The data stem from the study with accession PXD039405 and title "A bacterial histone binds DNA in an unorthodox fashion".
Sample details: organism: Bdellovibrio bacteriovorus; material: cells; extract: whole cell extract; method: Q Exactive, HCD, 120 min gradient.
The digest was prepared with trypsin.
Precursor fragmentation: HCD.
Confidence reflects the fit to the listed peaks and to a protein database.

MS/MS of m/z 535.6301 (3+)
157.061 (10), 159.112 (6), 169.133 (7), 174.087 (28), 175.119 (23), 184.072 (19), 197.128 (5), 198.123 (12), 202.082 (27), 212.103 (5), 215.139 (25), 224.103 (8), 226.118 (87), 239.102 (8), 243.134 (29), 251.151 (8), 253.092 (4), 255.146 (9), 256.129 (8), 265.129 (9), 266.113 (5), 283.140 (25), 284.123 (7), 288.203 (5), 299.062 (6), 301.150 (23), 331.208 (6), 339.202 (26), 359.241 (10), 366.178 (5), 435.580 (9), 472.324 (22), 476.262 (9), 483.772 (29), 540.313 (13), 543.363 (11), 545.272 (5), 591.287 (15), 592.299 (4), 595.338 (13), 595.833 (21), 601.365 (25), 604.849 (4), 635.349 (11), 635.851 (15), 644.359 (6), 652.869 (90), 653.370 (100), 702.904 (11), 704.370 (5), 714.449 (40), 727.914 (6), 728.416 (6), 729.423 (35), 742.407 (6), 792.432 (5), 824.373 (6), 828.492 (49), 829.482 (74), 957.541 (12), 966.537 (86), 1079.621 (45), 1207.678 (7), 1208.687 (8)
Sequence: NSVPQIHDIELAIR [likely]; NSVPQLHDIEIAIR [long shot]
Precursor neutral mass: 1603.868 Da
Peaks accounted for for the first candidate: {"175.119": "y1", "288.203": "y2", "359.241": "y3", "472.324": "y4", "601.365": "y5", "714.449": "y6", "829.482": "y7", "966.537": "y8", "483.772": "y8++", "1079.621": "y9", "540.313": "y9++", "1207.678": "y10", "652.869": "y11++", "435.580": "y11+++", "202.082": "b2", "301.150": "b3", "595.338": "y10-H2O++", "595.833": "y10-NH3++", "644.359": "y11-NH3++", "184.072": "b2-H2O", "283.140": "b3-H2O", "284.123": "b3-NH3", "174.087": "a2", "169.133": "internal VP-CO", "197.128": "internal VP", "198.123": "internal PQ-CO", "226.118": "internal PQ", "251.151": "internal IH", "253.092": "internal HD", "339.202": "internal PQI", "366.178": "internal IHD", "476.262": "internal PQIH", "591.287": "internal PQIHD", "704.370": "internal PQIHDI", "653.370": "y11++ iso1", "1208.687": "y10 iso1"}
Probable co-eluting peptide: IEVGELVGVR, charge 2, m/z 535.81; its peaks: b2 243.134, y3 331.208, y5 543.363, y7 729.423, y8 828.492, y9 957.541